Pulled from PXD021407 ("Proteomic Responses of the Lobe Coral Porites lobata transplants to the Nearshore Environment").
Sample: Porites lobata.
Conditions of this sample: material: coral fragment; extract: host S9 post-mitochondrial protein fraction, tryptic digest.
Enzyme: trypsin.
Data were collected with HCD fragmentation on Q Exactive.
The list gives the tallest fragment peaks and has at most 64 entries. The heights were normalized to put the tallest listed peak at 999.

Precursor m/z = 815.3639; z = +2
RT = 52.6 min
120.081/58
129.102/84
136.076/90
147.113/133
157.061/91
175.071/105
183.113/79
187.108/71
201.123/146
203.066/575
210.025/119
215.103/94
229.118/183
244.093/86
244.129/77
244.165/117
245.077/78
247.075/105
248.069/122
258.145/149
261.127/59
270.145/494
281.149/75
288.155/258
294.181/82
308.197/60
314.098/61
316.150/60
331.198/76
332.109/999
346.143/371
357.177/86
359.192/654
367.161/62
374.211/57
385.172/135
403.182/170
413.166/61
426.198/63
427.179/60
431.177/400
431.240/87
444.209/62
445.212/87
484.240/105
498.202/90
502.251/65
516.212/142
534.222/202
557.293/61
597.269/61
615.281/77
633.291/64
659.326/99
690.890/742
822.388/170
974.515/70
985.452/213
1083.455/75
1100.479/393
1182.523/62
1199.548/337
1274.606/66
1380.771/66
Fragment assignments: {"147.11": "y1", "294.18": "y2", "431.24": "y3", "659.33": "y5", "822.39": "y6", "985.45": "y7", "1100.48": "y8", "1199.55": "y9", "203.07": "b2", "332.11": "b3", "431.18": "b4", "129.10": "y1-H2O", "403.18": "y6-NH3++", "1083.46": "y8-NH3", "1182.52": "y9-NH3", "314.10": "b3-H2O", "413.17": "b4-H2O", "175.07": "a2", "187.11": "int VD-CO", "201.12": "int EV-CO", "215.10": "int VD", "229.12": "int EV", "245.08": "int DE", "120.08": "Imm-F", "136.08": "Imm-Y"}
Peptide: SDEVVDYYNNHFK
Posterior probability: 99%
Modified residues: none
Monoisotopic mass: 1628.7107 Da
Precursor mass error: +1.6 ppm
Backbone bonds with an ion: 10 of 12
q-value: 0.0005
Protein match: ADF-H domain-containing protein (PLOB_00042993, A0ABN8N3I1)
Protein positions: 7-19
Protein's organism: Porites lobata